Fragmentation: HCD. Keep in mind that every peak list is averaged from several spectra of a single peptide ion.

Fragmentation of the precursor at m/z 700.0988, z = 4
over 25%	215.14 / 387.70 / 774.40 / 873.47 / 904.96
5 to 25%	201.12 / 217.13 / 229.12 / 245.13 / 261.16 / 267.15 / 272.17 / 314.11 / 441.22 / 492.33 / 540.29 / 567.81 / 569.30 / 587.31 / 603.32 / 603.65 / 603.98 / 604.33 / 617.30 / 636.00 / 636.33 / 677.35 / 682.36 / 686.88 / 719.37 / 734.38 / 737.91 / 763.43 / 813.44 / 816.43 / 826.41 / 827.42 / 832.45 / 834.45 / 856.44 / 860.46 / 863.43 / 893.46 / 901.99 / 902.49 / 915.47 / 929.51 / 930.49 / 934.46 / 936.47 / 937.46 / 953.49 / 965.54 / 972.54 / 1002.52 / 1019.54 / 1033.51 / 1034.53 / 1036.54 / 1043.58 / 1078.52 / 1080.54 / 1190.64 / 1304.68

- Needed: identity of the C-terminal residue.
  Arginine [R].

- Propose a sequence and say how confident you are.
    TLEWATSS(+15.99)PPPFYNFAVVPHVHER 99%

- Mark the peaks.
  215.14 b_2 | 217.13 internal-PF-CO | 245.13 internal-PF | 387.70 y_6^2 | 441.22 y_3 | 540.29 y_4 | 587.31 y_10-NH3^2 | 603.65 y_15^3 | 603.98 y_15^3+i | 636.00 y_16^3 | 636.33 y_16^3+i | 677.35 y_5 | 734.38 y_12^2 | 774.40 y_6 | 856.44 y_14^2 | 873.47 y_7 | 904.96 y_15^2 | 953.49 y_16^2 | 972.54 y_8 | 1043.58 y_9 | 1190.64 y_10 | 1304.68 y_11